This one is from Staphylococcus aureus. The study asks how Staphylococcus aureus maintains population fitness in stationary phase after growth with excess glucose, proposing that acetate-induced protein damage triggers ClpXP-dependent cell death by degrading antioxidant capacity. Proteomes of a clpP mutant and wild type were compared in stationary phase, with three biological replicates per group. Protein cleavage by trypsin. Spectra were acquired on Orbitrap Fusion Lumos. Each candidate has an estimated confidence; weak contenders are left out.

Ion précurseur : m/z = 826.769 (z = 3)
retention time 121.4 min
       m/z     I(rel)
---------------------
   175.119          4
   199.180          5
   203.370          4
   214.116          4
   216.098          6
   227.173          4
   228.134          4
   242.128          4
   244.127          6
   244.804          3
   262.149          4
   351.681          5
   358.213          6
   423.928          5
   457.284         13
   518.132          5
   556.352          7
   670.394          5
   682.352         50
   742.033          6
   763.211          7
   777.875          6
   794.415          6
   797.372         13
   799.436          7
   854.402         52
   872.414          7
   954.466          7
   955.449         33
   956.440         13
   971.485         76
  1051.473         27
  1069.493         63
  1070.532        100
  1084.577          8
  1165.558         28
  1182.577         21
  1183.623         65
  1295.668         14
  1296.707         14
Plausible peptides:
- VPLFVNEGDVLIINTGDGSYISR | 99%
Calculated monoisotopic mass: 2477.2802 Da | Bond coverage: 14 of 22 | Source protein: Elongation factor P (efp, P64038) | Protein positions: 162-184 | Organism: Staphylococcus aureus | Specificity: one end was not made by the enzyme | Order not shown by the fragments: V1-F4, G8-D9, V10-L11, G18-I21
Identified fragments: 971.485 b9, 1183.623 b11, 1069.493 y10, 854.402 y8, 682.352 y6, 955.449 y9, 1165.558 y11-NH3, 1051.473 y10-H2O, 1182.577 y11, 1296.707 b12, 1295.668 y12, 457.284 b4, 797.372 y7, 799.436 b7, 954.466 b9-NH3, 556.352 b5, 216.098 internal NT, 358.213 y3-NH3, 670.394 b6, 262.149 y2, 228.134 internal IN, 175.119 y1